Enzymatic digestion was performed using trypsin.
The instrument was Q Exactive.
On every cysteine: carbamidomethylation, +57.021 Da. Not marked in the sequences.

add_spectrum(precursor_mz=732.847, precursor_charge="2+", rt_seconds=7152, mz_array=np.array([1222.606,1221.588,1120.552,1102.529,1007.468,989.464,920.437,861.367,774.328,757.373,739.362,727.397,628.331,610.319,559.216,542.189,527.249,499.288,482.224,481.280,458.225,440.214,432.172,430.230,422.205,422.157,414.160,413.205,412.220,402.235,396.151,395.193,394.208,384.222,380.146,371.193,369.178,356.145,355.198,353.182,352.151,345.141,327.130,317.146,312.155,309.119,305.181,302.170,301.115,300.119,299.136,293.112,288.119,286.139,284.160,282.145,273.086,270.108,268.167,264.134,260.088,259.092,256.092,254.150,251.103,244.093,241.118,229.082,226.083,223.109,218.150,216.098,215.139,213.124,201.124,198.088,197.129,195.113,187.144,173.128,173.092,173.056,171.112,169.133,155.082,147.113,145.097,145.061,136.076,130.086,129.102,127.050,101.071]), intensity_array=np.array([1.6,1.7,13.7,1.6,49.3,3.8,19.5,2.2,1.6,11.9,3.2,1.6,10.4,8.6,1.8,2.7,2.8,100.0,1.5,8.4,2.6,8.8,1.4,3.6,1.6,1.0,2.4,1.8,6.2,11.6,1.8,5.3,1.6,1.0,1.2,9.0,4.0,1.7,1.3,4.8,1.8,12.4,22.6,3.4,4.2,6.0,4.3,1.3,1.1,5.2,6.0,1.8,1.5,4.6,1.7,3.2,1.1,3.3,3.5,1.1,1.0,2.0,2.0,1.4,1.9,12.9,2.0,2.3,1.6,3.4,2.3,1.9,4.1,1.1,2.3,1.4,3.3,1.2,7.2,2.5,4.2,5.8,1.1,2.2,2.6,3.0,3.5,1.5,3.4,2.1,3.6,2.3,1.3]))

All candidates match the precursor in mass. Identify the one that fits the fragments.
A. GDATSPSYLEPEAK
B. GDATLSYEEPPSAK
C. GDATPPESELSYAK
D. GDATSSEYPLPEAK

Candidate B: GDATLSYEEPPSAK.

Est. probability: 99%
Assigned peaks: y1-H2O at 129.10, y1-NH3 at 130.09, Y immonium at 136.08, a2 at 145.06, AT-CO internal at 145.10, y1 at 147.11, AT-H2O internal at 155.08, b2 at 173.06, AT internal at 173.09, TL-CO internal at 187.14, PP internal at 195.11, TL-H2O internal at 197.13, y2-NH3 at 201.12, TL internal at 215.14, a3 at 216.10, y2 at 218.15, SY-CO internal at 223.11, b3-H2O at 226.08, b3 at 244.09, SY internal at 251.10, EE internal at 259.09, PPS-H2O internal at 264.13, DAT-H2O internal at 270.11, PPS internal at 282.15, TLS-H2O internal at 284.16, DAT internal at 288.12, YE internal at 293.11, TLS internal at 302.17, y3 at 305.18, a4 at 317.15, b4-H2O at 327.13, b4 at 345.14, PPSA internal at 353.18, EEP internal at 356.15, SYE internal at 380.15, y4-H2O at 384.22, y4 at 402.24, YEE internal at 422.16, a5 at 430.23, b5-H2O at 440.21, b5 at 458.23, y5-H2O at 481.28, y5 at 499.29, b6-H2O at 527.25, y6-H2O at 610.32, y6 at 628.33, y7-H2O at 739.36, y7 at 757.37, y8 at 920.44, y9-H2O at 989.46, y9 at 1007.47, y10 at 1120.55